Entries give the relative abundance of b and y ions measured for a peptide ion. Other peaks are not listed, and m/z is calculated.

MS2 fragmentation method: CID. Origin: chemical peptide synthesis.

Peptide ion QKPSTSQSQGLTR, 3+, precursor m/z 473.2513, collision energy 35
175.119: 4 <y1>; 195.129: 1 <y3++>; 221.126: 1 <b4++>; 223.640: 2 <y4++>; 257.161: 3 <b2>;
271.650: 1 <b5++>; 276.167: 16 <y2>; 287.669: 9 <y5++>; 315.166: 2 <b6++>; 331.185: 21 <y6++>;
354.214: 1 <b3>; 379.196: 9 <b7++>; 389.251: 11 <y3>; 395.214: 21 <y7++>; 422.712: 13 <b8++>;
438.730: 9 <y8++>; 441.246: 6 <b4>; 446.272: 100 <y4>; 486.741: 11 <b9++>; 489.254: 3 <y9++>;
515.252: 6 <b10++>; 542.293: 3 <b5>; 571.794: 3 <b11++>; 574.331: 45 <y5>; 581.297: 89 <y11++>;
622.318: 5 <b12++>; 629.325: 6 <b6>; 645.344: 7 <y12++>; 661.363: 61 <y6>; 757.384: 7 <b7>;
789.421: 5 <y7>; 844.416: 4 <b8>; 876.453: 1 <y8>; 972.474: 1 <b9>; 977.501: 1 <y9>;
1029.496: 1 <b10>; 1064.533: 1 <y10>

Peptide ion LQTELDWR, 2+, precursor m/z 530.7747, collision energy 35
175.119: 2 <y1>; 242.150: 31 <b2>; 295.158: 1 <y4++>; 343.198: 6 <b3>; 359.680: 1 <y5++>;
361.198: 43 <y2>; 410.203: 1 <y6++>; 472.240: 4 <b4>; 474.233: 5 <y7++>; 476.225: 9 <y3>;
585.324: 3 <b5>; 589.309: 10 <y4>; 700.351: 20 <b6>; 718.352: 14 <y5>; 819.400: 100 <y6>;
886.430: 1 <b7>; 947.458: 1 <y7>

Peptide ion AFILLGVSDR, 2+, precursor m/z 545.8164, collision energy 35
175.119: 1 <y1>; 219.113: 8 <b2>; 267.138: 1 <y5++>; 290.146: 12 <y2>; 332.197: 19 <b3>;
377.178: 29 <y3>; 380.222: 1 <y7++>; 436.764: 9 <y8++>; 445.281: 35 <b4>; 476.246: 17 <y4>;
510.298: 1 <y9++>; 533.268: 100 <y5>; 558.365: 59 <b5>; 615.386: 15 <b6>; 646.352: 32 <y6>;
714.455: 28 <b7>; 759.436: 24 <y7>; 801.487: 13 <b8>; 872.520: 14 <y8>; 916.514: 1 <b9>

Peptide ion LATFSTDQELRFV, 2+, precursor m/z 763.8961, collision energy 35
265.155: 24 <y2>; 286.176: 5 <b3>; 396.224: 2 <y6++>; 421.256: 100 <y3>; 433.245: 5 <b4>;
504.261: 3 <y8++>; 520.277: 6 <b5>; 534.340: 35 <y4>; 621.312: 11 <y10++>; 621.324: 11 <b6>;
631.822: 88 <b11++>; 663.382: 29 <y5>; 671.836: 29 <y11++>; 705.357: 58 <b12++>; 707.354: 25 <y12++>;
736.351: 41 <b7>; 791.441: 11 <y6>; 864.410: 8 <b8>; 906.468: 16 <y7>; 993.452: 16 <b9>;
1007.516: 20 <y8>; 1094.548: 34 <y9>; 1106.536: 31 <b10>; 1241.616: 6 <y10>; 1262.638: 77 <b11>;
1342.664: 7 <y11>

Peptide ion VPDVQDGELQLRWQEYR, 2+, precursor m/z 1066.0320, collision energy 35
312.155: 1 <b3>; 338.182: 8 <y2>; 411.224: 1 <b4>; 467.225: 1 <y3>; 539.282: 1 <b5>;
589.807: 1 <y8++>; 595.283: 1 <y4>; 646.349: 7 <y9++>; 654.309: 9 <b6>; 710.870: 1 <y10++>;
739.381: 100 <y11++>; 781.363: 7 <y5>; 796.894: 3 <y12++>; 832.923: 1 <b14++>; 840.373: 1 <b8>;
860.924: 1 <y13++>; 897.444: 1 <b15++>; 910.458: 92 <y14++>; 937.464: 2 <y6>; 953.457: 1 <b9>;
967.971: 49 <y15++>; 978.976: 1 <b16++>; 1016.498: 4 <y16++>; 1050.548: 2 <y7>; 1081.516: 1 <b10>;
1178.607: 1 <y8>; 1194.600: 1 <b11>; 1291.691: 5 <y9>; 1350.701: 3 <b12>; 1420.733: 1 <y10>;
1477.755: 18 <y11>; 1536.781: 1 <b13>; 1592.782: 1 <y12>; 1664.839: 1 <b14>; 1720.840: 1 <y13>;
1793.882: 9 <b15>; 1934.936: 1 <y15>; 1956.945: 3 <b16>